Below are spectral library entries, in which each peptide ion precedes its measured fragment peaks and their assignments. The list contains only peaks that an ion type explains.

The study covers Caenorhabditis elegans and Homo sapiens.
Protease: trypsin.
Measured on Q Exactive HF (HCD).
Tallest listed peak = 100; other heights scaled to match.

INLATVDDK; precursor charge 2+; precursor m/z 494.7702
72.0815; 29% <imm(V)>,
74.0609; 4% <imm(T)>,
84.0815; 16% <imm(K-NH3)>,
86.0971; 100% <imm(L/I)>,
129.1026; 21% <y1-H2O>,
130.0865; 12% <y1-NH3>,
147.1129; 27% <y1>,
173.0918; 5% <internal AT>,
173.1283; 6% <internal TV-CO>,
183.1127; 9% <internal TV-H2O>,
200.1393; 9% <a2>,
201.1237; 7% <internal TV>,
211.1074; 6% <b2-NH3>,
228.1346; 29% <b2>,
262.1403; 13% <y2>,
377.1675; 8% <y3>,
577.2806; 7% <y5>,
648.3207; 9% <y6>,
761.4047; 7% <y7>,
875.4460; 5% <y8>
Estimated probability: 0.99

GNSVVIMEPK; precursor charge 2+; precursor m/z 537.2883
84.0813; 10% <imm(K-NH3)>,
86.0971; 34% <imm(L/I)>,
87.0562; 6% <imm(N)>,
102.0552; 6% <imm(E)>,
129.1025; 18% <y1-H2O>,
130.0864; 6% <y1-NH3>,
147.1125; 22% <y1>,
155.0447; 10% <b2-NH3>,
159.1125; 16% <internal SV-CO>,
172.0715; 34% <b2>,
185.1647; 11% <internal VI-CO>,
187.1073; 8% <internal SV>,
213.1593; 13% <internal VI>,
226.1541; 15% <y2-H2O>,
241.0932; 41% <b3-H2O>,
242.0756; 7% <b3-NH3>,
244.1655; 100% <y2>,
259.1023; 14% <b3>,
261.0910; 9% <internal ME>,
340.1613; 7% <b4-H2O>,
355.1996; 22% <y3-H2O>,
373.2062; 7% <y3>,
374.1709; 7% <internal IME>,
504.2468; 18% <y4>,
617.3338; 18% <y5>,
716.4031; 28% <y6>,
902.4890; 6% <y8>
Estimated probability: 0.99

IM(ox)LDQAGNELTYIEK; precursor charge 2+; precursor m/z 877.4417
129.1025; 45% <y1-H2O>,
130.0865; 18% <y1-NH3>,
136.0760; 33% <imm(Y)>,
147.1131; 33% <y1>,
197.1291; 15% <b2-CH4SO>,
233.1316; 15% <a2>,
258.1452; 21% <y2-H2O>,
261.1271; 100% <b2>,
276.1557; 19% <y2>,
376.1545; 16% <internal M(ox)LD>,
389.2393; 17% <y3>,
489.2377; 14% <b4>,
552.3045; 19% <y4>,
653.3514; 25% <y5>,
1066.5417; 31% <y9>,
1137.5842; 21% <y10>,
1380.6636; 14% <y12>,
1493.7406; 19% <y13>
Estimated probability: 0.99

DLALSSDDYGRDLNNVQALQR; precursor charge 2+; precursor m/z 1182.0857
175.1191; 23% <y1>,
201.1239; 6% <a2>,
229.1182; 12% <b2>,
286.1524; 7% <y2-NH3>,
300.1558; 19% <b3>,
303.1799; 6% <y2>,
399.2391; 4% <y3-NH3>,
416.2667; 4% <y3>,
487.3037; 5% <y4>,
615.3615; 5% <y5>,
692.3854; 4% <y12²⁺>,
714.4332; 4% <y6>,
765.4080; 4% <y13-NH3²⁺>,
773.9078; 100% <y13²⁺>,
831.4218; 38% <y14²⁺>,
942.5126; 4% <y8>,
975.9690; 3% <y17²⁺>,
1055.5996; 17% <y9>,
1116.0708; 6% <y20-NH3²⁺>,
1124.5756; 38% <y20²⁺>,
1152.5927; 4% <y10-H2O>,
1170.6294; 9% <y10>,
1173.0970; 17% <prec-H2O²⁺>,
1173.5724; 49% <prec-NH3²⁺>,
1308.5657; 10% <b12>,
1366.7292; 4% <y12-NH3>,
1876.8948; 3% <b17>,
1933.9221; 4% <y17-NH3>,
2189.0789; 5% <b20>
Estimated probability: 0.99

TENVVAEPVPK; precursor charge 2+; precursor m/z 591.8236
84.0451; 26% <imm(E-H2O)>,
84.0814; 40% <imm(K-NH3)>,
87.0559; 33% <imm(N)>,
102.0556; 33% <imm(E)>,
129.1025; 72% <y1-H2O>,
130.0866; 31% <y1-NH3>,
147.1129; 79% <y1>,
203.1028; 64% <a2>,
231.0970; 60% <b2>,
244.1656; 100% <y2>,
345.1409; 38% <b3>,
440.2869; 31% <y4>,
739.4354; 41% <y7>
Estimated probability: 0.99